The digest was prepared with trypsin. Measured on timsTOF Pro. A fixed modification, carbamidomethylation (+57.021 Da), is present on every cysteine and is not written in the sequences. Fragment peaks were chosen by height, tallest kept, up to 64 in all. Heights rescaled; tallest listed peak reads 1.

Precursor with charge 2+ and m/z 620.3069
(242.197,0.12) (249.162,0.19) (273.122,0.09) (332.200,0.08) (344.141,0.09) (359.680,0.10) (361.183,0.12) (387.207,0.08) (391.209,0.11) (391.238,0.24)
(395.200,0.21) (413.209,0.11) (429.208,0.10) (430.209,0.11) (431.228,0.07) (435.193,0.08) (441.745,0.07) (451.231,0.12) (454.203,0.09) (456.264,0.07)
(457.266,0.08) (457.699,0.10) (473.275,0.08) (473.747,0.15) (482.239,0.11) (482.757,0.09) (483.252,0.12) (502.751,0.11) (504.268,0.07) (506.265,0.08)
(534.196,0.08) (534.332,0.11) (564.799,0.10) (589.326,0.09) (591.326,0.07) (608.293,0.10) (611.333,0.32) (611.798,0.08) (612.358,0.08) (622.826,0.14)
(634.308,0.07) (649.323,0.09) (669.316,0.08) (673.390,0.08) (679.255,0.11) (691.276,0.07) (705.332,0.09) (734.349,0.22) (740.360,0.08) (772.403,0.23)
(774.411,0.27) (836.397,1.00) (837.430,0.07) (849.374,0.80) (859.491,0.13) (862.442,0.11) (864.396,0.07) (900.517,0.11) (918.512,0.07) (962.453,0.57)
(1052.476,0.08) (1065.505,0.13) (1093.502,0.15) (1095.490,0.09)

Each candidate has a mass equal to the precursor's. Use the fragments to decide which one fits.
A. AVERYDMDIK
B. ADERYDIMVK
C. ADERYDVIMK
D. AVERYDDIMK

D (AVERYDDIMK).

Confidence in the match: high, 99%
Assigned peaks: 391.238 (y3); 506.265 (y4); 611.798 (parent-17^2); 734.349 (b6); 849.374 (b7); 962.453 (b8); 1052.476 (y8-17); 1065.505 (a9); 1093.502 (b9)